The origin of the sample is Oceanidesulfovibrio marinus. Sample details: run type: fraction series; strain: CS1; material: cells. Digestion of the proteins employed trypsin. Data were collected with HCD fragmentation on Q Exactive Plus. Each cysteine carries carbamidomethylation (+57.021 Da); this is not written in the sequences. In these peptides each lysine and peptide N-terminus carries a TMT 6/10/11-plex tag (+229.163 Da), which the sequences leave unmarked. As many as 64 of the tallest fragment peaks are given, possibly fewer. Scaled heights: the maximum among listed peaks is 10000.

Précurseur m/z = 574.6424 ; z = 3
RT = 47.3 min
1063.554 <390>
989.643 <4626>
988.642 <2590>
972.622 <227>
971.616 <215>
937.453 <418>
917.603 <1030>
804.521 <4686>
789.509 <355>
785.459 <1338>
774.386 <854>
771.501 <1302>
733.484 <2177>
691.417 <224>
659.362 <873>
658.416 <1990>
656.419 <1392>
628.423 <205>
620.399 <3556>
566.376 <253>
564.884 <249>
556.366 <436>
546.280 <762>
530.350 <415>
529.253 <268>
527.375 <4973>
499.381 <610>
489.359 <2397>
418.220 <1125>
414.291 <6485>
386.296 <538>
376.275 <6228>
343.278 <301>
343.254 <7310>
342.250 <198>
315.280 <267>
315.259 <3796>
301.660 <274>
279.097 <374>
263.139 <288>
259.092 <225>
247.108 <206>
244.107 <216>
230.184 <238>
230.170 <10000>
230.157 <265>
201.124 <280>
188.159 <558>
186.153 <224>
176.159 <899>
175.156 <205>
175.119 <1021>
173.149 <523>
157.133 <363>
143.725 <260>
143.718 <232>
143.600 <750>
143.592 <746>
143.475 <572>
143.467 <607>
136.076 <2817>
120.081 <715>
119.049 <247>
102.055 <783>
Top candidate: LAIEEYDLQGWR - 0.99
Elemental formula: C76[13C]4H121N18[15N]O23 | Mass error: +3.9 ppm | Intensity explained: 52% | Cleavages seen: 10 of 11 | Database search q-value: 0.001 | Precursor neutral mass: 1720.905 Da
Labelled peaks:
102.055	immonium E
136.076	immonium Y
175.119	y1
230.170	cleaved tag
315.259	a1
343.254	b1
386.296	a2
414.291	b2
418.220	y3
499.381	a3
527.375	b3
529.253	y4-17
546.280	y4
628.423	a4
656.419	b4
659.362	y5
774.386	y6
785.459	b5
937.453	y7
1063.554	b7